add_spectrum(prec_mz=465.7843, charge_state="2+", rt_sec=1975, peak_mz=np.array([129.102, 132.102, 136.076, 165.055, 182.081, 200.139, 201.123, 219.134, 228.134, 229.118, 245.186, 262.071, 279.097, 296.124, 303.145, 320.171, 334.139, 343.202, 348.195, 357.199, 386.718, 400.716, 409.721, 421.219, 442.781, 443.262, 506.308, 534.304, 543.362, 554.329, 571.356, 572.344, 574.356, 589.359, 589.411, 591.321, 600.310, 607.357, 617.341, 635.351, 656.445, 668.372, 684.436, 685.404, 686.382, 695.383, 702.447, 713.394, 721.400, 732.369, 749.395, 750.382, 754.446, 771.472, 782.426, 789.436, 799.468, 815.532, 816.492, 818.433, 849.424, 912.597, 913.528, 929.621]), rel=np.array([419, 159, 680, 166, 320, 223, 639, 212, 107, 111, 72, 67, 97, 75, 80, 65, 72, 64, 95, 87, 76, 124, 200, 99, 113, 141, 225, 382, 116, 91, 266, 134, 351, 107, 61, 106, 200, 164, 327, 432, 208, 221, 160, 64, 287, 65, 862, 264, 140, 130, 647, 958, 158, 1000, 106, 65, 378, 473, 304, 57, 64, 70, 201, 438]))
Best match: DLKSKNIL (weak) / DIKSKNIL (weak)
Labelled peaks (top candidate): 132.102 is y1; 245.186 is y2; 574.356 is y5; 702.447 is y6; 815.532 is y7; 229.118 is b2; 572.344 is b5; 686.382 is b6; 799.468 is b7; 684.436 is y6-H2O; 554.329 is b5-H2O; 668.372 is b6-H2O; 201.123 is a2; 771.472 is a7; 443.262 is int(SKNI)
Likely co-fragmented peptide: DAREKISL/2 at m/z 466.26, with 219.134 is y2; 589.359 is y5; 600.310 is b5; 713.394 is b6; 816.492 is y7

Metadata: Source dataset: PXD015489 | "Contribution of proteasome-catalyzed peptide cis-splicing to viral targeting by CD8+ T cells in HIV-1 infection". The sample material stems from Homo sapiens. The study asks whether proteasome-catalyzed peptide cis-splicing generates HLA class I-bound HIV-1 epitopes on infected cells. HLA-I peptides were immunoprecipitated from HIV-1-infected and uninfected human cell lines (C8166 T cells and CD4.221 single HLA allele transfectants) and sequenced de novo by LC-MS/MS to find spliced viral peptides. Conditions of this sample: strain: C8166; material: T cell line cells; treatment: uninfected; extract: HLA class I-bound peptides (W6/32 immunoprecipitation). Undigested sample; no protease applied. Acquired on Orbitrap Fusion Lumos.